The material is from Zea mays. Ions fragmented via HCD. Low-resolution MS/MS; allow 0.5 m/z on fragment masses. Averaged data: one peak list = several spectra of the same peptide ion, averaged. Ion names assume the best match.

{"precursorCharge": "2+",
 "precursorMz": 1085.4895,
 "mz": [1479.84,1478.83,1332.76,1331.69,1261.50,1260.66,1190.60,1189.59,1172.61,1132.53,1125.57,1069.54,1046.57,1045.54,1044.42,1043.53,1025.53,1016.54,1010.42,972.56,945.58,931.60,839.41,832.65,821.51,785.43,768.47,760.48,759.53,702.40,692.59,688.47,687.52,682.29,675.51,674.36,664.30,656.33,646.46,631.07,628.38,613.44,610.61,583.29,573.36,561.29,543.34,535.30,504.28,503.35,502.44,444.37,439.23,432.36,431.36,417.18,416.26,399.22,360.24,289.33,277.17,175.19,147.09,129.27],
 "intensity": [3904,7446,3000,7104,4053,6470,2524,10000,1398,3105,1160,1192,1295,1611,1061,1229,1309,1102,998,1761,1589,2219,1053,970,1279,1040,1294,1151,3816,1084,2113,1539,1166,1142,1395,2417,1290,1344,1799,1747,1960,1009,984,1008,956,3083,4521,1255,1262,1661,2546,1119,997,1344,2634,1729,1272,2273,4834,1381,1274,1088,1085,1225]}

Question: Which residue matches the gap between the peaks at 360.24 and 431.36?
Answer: A difference of 71.12 is observed; it matches alanine (A), residue mass 71.04.

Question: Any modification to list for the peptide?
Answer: Yes, this peptide has oxidation on M2.

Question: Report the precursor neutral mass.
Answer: It is 2168.964 Da, since (m/z − 1.00728) × 2 gives that value.

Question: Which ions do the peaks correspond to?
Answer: 147.09 (y1+) | 289.33 (y3+) | 360.24 (y4+) | 431.36 (y5+) | 502.44 (y6+) | 688.47 (y8+) | 759.53 (y9+) | 931.60 (y11+) | 1045.54 (y12+) | 1132.53 (y13+) | 1189.59 (y14+) | 1260.66 (y15+) | 631.07 (y15++) | 1331.69 (y16+) | 1478.83 (y17+) | 277.17 (b2+) | 692.59 (b7+) | 839.41 (b8+) | 1125.57 (b12+) | 129.27 (y1-H2O+) | 613.44 (y7-H2O+) | 1172.61 (y14-NH3+) | 417.18 (b4-H2O+) | 561.29 (b6-H2O+) | 674.36 (b7-H2O+) | 821.51 (b8-H2O+) | 664.30 (a7+) | 1010.42 (a11+) | 675.51 (b7-H2O+ 13C) | 760.48 (y9+ 13C) | 1046.57 (y12+ 13C) | 1190.60 (y14+ 13C) | 1261.50 (y15+ 13C) | 1332.76 (y16+ 13C) | 1479.84 (y17+ 13C)

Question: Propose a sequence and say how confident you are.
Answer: EM[+15.9949]TGSGIFAAGSNGDAGEAAAAAK
Estimated probability: 99%

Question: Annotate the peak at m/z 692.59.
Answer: At m/z 692.59 the ion is b7+, which denotes the first 7 residues (EMTGSGI), charge 1+.

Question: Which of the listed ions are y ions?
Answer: y1, y3, y4, y5, y6, y8, y9, y11, y12, y13, y14, y15, y16 and y17.

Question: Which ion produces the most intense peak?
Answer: For m/z 1189.59, the assignment is y14+: the last 14 residues (GSNGDAGEAAAAAK), charge 1+.